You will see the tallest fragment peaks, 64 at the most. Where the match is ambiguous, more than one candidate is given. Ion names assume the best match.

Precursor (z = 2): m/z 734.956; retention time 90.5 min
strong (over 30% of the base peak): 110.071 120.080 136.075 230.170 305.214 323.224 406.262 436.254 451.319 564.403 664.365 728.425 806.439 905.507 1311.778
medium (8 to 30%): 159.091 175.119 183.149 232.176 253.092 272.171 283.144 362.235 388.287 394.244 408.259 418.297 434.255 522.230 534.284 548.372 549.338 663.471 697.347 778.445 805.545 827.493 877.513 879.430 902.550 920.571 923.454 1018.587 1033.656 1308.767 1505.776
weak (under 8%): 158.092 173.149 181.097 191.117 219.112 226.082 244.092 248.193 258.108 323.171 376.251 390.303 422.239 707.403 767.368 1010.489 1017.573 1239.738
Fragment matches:
mz,ion
451.319,y1 +K[TMTpro]
564.403,y2 +I
663.471,y3 +V
805.545,y5 +AA
920.571,y6 +D
1033.656,y7 +L
436.254,b1 +[TMTpro]-M
549.338,b2 +L
664.365,b3 +D
806.439,b5 +AA
905.507,b6 +V
1018.587,b7 +I
408.259,a1
778.445,a5
877.513,a6
258.108,int. DAA
305.214,intact tag
Best hit: [TMTpro]-MLDAAVIK[TMTpro] (confident, 99%)
Elemental formula: C54[13C]14H119N11[15N]4O17S; Protein's organism: Mus musculus; Order not shown by the fragments: none

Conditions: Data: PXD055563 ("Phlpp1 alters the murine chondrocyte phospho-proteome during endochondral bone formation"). This one is from Mus musculus. Experimental condition: material: chondrocytes; extract: total protein (unenriched); fraction: 01. Digestion: trypsin. The experiment used Orbitrap Fusion Lumos as its mass spectrometer.